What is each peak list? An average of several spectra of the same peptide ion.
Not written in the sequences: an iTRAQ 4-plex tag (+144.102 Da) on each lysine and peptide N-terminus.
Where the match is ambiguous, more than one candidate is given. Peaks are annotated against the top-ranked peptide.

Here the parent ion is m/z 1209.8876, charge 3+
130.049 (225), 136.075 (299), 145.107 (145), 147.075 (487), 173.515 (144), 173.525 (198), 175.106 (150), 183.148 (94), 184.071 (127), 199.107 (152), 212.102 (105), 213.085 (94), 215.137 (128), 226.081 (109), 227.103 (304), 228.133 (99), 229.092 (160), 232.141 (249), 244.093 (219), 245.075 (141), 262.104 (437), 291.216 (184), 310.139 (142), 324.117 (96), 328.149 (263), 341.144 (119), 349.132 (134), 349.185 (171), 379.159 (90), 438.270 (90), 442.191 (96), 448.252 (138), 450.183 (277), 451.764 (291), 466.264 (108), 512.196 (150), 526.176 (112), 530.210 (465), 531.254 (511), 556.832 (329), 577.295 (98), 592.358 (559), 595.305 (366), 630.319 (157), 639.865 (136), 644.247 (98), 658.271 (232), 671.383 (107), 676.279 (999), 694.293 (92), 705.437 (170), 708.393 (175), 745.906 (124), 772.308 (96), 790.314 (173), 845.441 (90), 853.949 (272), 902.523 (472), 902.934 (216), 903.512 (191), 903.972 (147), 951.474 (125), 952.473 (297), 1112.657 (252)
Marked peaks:
| m/z | ion |
|---|---|
| 147.075 | y1 |
| 262.104 | y2 |
| 349.132 | y3 |
| 450.183 | y4 |
| 676.279 | y6 |
| 790.314 | y7 |
| 232.141 | b1 |
| 531.254 | b4 |
| 630.319 | b5 |
| 902.523 | b6 |
| 451.764 | b6(2+) |
| 1112.657 | b8 |
| 556.832 | b8(2+) |
| 902.934 | b14(2+) |
| 952.473 | b15(2+) |
| 130.049 | y1-NH3 |
| 244.093 | y2-H2O |
| 245.075 | y2-NH3 |
| 658.271 | y6-H2O |
| 772.308 | y7-H2O |
| 639.865 | b10-H3PO4(2+) |
| 745.906 | b12-H3PO4(2+) |
| 853.949 | b14-H3PO4(2+) |
| 199.107 | internal PE-CO |
| 212.102 | internal NP |
| 213.085 | internal PD |
| 227.103 | internal PE |
| 310.139 | internal PET-H2O |
| 328.149 | internal PET |
| 341.144 | internal ENP |
| 442.191 | internal NPET |
| 530.210 | internal PETSD |
| 671.383 | internal PSDVK |
| 145.107 | tag ion |
| 903.512 | b6 iso1 |
Sequences that fit:
  SPSDVKPLPS(+79.97)PDTDVPLSS(+79.97)VEIENPETSDQ (0.50)
  SPSDVKPLPS(+79.97)PDTDVPLS(+79.97)SVEIENPETSDQ (0.50)
Localization is not certain.

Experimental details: The sample comes from Plasmodium falciparum. The peptide ions were fragmented by HCD.